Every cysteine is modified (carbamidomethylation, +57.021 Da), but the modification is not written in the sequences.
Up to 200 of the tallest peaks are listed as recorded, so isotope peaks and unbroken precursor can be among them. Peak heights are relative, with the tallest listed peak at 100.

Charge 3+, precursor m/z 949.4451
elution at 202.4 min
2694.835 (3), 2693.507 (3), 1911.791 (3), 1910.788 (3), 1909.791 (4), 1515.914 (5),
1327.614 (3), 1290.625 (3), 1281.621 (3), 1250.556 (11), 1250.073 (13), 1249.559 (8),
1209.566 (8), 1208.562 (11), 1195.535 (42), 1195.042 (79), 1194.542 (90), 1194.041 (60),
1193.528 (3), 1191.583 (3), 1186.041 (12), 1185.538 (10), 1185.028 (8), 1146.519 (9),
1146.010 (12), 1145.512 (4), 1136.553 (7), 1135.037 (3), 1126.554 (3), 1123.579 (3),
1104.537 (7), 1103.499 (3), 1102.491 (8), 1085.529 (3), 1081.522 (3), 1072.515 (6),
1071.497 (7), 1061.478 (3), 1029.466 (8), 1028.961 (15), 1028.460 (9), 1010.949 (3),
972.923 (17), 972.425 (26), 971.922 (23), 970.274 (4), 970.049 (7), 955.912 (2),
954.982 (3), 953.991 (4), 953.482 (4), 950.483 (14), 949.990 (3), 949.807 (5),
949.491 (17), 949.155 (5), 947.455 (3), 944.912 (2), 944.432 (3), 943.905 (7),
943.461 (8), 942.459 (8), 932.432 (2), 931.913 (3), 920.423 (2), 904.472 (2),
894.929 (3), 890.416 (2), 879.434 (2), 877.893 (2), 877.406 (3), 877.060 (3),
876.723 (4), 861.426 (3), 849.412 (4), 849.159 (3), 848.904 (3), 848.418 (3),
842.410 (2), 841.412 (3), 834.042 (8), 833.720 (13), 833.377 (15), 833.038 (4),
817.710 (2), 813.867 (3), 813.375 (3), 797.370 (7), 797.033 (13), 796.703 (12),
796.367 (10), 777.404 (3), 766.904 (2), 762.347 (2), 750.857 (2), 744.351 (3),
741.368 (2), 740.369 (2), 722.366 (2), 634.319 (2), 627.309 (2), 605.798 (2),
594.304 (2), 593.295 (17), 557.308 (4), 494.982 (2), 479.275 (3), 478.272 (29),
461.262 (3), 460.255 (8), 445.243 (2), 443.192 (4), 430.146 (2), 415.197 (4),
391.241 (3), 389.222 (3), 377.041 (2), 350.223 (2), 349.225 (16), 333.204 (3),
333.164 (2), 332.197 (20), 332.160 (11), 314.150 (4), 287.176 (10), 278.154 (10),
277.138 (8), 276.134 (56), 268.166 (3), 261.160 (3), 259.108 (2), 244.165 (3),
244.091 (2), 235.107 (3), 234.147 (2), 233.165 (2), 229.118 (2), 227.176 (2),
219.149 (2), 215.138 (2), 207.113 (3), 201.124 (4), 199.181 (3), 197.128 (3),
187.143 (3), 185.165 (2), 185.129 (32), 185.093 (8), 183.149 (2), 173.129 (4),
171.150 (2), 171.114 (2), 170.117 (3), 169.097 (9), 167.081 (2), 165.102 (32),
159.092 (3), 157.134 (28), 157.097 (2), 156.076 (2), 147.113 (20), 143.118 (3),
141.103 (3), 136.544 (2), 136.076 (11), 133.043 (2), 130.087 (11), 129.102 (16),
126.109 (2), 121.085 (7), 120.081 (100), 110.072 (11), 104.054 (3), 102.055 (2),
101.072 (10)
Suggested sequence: ALFQPSFLGMESCGIHETTFN(+0.98)SIMK, probability 99%
Mods: deamidation on N21 | Calculated monoisotopic mass: 2845.3125 Da | Cleavages seen: 18 of 24
Fragment assignments: 101.07 imm. Q; 102.06 imm. E; 104.05 imm. M; 110.07 imm. H; 120.08 imm. F; 121.09 imm. F iso1; 129.10 y(1)-H2O; 130.09 y(1)-NH3; 133.04 imm. C(cam); 143.12 LG-CO internal; 147.11 y(1); 157.10 PS-CO internal; 157.13 a(2); 167.08 PS-H2O internal; 171.11 LG internal; 173.13 SI-CO internal; 185.09 PS internal; 185.13 b(2); 201.12 SI internal; 207.11 SF-CO internal; 233.17 LF-CO internal; 235.11 SF internal; 261.16 LF internal; 276.13 FQ internal; 277.14 FQ internal iso1; 278.15 y(2); 314.15 PSF-H2O internal; 332.16 PSF internal; 332.20 b(3); 333.16 PSF internal iso1; 389.22 LFQ internal; 391.24 y(3); 445.24 PSFL internal; 460.26 b(4); 461.26 b(4) iso1; 478.27 y(4); 479.28 y(4) iso1; 557.31 b(5); 593.30 y(5); 627.31 b(6)-NH3; 740.37 y(6); 741.37 y(6) iso1; 813.38 y(14)++; 841.41 y(7); 842.41 y(7) iso1; 877.89 y(15)++; 942.46 y(8); 943.46 y(8) iso1; 944.43 b(17)-NH3++; 971.92 y(17)++; 972.43 y(17)++ iso1; 972.92 y(17)++ iso2; 1028.46 y(18)++; 1028.96 y(18)++ iso1; 1029.47 y(18)++ iso2; 1071.50 y(9); 1145.51 y(20)++; 1185.03 b(21)++; 1185.54 b(21)++ iso1; 1186.04 b(21)++ iso2; 1194.04 y(21)++; 1194.54 y(21)++ iso1; 1195.04 y(21)++ iso2; 1195.54 y(21)++ iso3; 1208.56 y(10); 1209.57 y(10) iso1; 1249.56 y(22)-NH3++; 1290.63 b(12)-H2O

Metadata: Organism(s): Homo sapiens. Sample details: method: Q Exactive, LC-MS/MS. Fragmented using HCD.